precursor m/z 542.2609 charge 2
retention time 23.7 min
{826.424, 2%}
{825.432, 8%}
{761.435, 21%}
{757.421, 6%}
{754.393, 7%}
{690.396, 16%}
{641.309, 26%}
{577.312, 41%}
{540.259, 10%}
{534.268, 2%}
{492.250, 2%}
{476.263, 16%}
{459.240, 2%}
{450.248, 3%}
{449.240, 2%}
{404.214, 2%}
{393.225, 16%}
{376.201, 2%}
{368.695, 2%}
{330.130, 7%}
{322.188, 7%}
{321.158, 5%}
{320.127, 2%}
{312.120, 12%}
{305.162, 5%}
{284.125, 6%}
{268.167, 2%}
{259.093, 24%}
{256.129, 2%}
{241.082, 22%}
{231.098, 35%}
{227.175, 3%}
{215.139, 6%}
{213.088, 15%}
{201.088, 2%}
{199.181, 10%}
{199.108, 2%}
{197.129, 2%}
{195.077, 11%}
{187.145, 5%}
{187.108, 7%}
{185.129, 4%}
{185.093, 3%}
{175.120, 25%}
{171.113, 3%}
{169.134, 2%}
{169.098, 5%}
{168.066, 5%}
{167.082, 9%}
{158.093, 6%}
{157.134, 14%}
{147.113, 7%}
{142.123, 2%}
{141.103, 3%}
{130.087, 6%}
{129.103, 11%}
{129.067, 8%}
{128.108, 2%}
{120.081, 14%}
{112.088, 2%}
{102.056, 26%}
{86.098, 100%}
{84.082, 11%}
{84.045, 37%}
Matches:
- EEALTM[Oxidation]AFR [99%]
Modifications: oxidation on M6
Chemical formula: C46H74N12O16S
Calculated mass: 1082.5066 Da
Precursor mass error: +0.6 ppm
Backbone bonds with an ion: 7 of 8
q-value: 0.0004
From protein: Arf-GAP with SH3 domain, ANK repeat and PH domain-containing protein 1 (ASAP1, Q9ULH1)
Residues: 416-424
Species: Homo sapiens
Neutral mass: 1082.507 Da
Residues the ladder does not order: none
Identified fragments:
175.120: y1
322.188: y2
393.225: y3
540.259: y4
641.309: y5
321.158: y5^2
754.393: y6
825.432: y7
259.093: b2
330.130: b3
158.093: y1-NH3
305.162: y2-NH3
376.201: y3-NH3
476.263: y4-CH4SO
577.312: y5-CH4SO
690.396: y6-CH4SO
368.695: y6-H2O^2
761.435: y7-CH4SO
404.214: y7-H2O^2
241.082: b2-H2O
312.120: b3-H2O
102.056: a1
231.098: a2
157.134: int(AL-CO)
185.129: int(AL)
187.145: int(LT-CO)
197.129: int(LT-H2O)
201.088: int(EA)
215.139: int(LT)
320.127: int(TM[Oxidation]A)
84.045: Imm-E-H2O
86.098: Imm-L/I
112.088: Imm-R-NH3
120.081: Imm-F

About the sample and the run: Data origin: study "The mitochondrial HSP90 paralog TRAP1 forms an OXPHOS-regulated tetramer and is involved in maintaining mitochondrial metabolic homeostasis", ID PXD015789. The sample comes from Homo sapiens. Recorded for this sample: strain: HEK293T; material: mitochondrial lysate pull-down; treatment: bait: TRAP1 E115A/R402A (low ATPase). Protein cleavage by trypsin. MS2 spectra: HCD, acquired on Q Exactive.